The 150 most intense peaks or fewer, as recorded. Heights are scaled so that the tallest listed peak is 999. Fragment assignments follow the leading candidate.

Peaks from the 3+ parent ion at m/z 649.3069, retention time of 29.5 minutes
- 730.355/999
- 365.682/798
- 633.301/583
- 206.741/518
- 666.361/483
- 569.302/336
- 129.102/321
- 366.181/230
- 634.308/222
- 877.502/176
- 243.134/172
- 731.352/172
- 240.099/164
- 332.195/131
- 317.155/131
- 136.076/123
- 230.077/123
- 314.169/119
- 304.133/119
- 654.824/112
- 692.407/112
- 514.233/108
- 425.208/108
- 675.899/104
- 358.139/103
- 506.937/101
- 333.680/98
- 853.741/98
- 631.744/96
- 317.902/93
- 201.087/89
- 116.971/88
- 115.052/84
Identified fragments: 332.20: y(3) | 633.30: y(6) | 317.16: y(6)++ | 730.36: y(7) | 365.68: y(7)++ | 201.09: b(2) | 314.17: b(3) | 129.10: y(1)-H2O | 569.30: y(6)-CH4SO | 666.36: y(7)-CH4SO | 333.68: y(7)-CH4SO++ | 425.21: b(4)-H2O | 230.08: int. GGD | 243.13: int. LE | 304.13: int. M[+15.9949]GV | 366.18: y(7)++ 13C | 634.31: y(6) 13C
ID: EALEIM[+15.9949]GVAGGGDPPGM[+15.9949]NAK
Probability correct: 90%
Modified residues: oxidation on M6 and oxidation on M17
Intensity explained: 69%
Species: Pyrococcus furiosus
Precursor neutral mass: 1944.899 Da

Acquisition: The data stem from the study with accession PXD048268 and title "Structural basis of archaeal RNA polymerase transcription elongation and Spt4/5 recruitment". The sample analysed here came from Pyrococcus furiosus. His-tag pulldown on MagneHis beads from lysed cells, acetone precipitation, SDS-PAGE with 23 gel slices, in-gel trypsin digestion, C18 nanoLC, Q Exactive HF DDA Top30; Mascot-merged results per lane. Experimental condition: strain: HisOnly; material: His-tag affinity eluate from cell lysate; genotype: plasmid expressing 6xHis-tag only; treatment: pulldown bait: His-tag only (control); time: 12 hours growth; medium: half-strength SME with yeast extract, peptone, pyruvate; setting: 95 °C, anaerobic. Protease used: trypsin. Instrument used: Q Exactive HF.